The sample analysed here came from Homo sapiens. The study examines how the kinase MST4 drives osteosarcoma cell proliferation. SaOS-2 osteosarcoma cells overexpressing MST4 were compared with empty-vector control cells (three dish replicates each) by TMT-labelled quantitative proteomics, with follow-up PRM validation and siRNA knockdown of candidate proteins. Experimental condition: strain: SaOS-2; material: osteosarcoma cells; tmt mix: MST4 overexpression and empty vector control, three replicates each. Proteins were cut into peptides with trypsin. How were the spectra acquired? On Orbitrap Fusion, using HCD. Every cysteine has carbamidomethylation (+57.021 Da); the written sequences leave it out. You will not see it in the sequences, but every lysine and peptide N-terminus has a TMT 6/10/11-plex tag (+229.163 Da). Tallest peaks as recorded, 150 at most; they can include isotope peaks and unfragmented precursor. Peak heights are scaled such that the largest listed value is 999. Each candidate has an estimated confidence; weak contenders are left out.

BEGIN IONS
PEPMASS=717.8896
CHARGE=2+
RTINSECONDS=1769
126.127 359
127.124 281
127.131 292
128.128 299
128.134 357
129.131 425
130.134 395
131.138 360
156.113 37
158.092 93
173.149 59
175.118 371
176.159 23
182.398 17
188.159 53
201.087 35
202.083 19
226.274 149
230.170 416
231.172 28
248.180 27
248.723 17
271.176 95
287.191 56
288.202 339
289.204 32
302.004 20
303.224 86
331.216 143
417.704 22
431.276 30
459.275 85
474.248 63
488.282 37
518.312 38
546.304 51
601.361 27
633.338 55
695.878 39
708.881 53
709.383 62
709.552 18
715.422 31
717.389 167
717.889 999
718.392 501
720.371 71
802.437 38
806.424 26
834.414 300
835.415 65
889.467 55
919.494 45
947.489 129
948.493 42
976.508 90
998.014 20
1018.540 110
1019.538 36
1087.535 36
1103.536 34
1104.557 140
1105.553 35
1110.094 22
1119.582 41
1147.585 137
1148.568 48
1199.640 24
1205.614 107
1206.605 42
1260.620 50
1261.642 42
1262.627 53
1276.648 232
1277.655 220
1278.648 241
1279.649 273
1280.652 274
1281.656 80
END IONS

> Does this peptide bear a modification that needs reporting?
Nope.

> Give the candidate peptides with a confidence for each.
{"TQSSSNLAELR": "very strong"}

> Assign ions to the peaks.
  717.889 p(2+)
  718.392 p(2+)+i
  129.131 reporter ion
  230.170 intact tag
  130.134 reporter ion
  175.118 y1
  131.138 reporter ion
  126.127 reporter ion
  128.134 reporter ion
  288.202 y2
  834.414 b6
  128.128 reporter ion
  127.131 reporter ion
  127.124 reporter ion
  331.216 b1
  1104.557 y10
  1147.585 b9
  947.489 b7
  1018.540 b8
  271.176 y2-NH3
  158.092 y1-NH3
  976.508 y9
  303.224 a1
  459.275 b2
  720.371 b5
  835.415 b6+i
  709.383 p-NH3(2+)
  889.467 y8
  633.338 b4
  708.881 p-H2O(2+)
  546.304 b3
  919.494 a7
  948.493 b7+i
  1119.582 a9
  802.437 y7
  518.312 a3
  488.282 y4
  1087.535 y10-NH3
  1019.538 b8+i
  201.087 AE internal
  1105.553 y10+i
  289.204 y2+i
  431.276 a2
  231.172 intact tag+i
  601.361 y5
  202.083 SN internal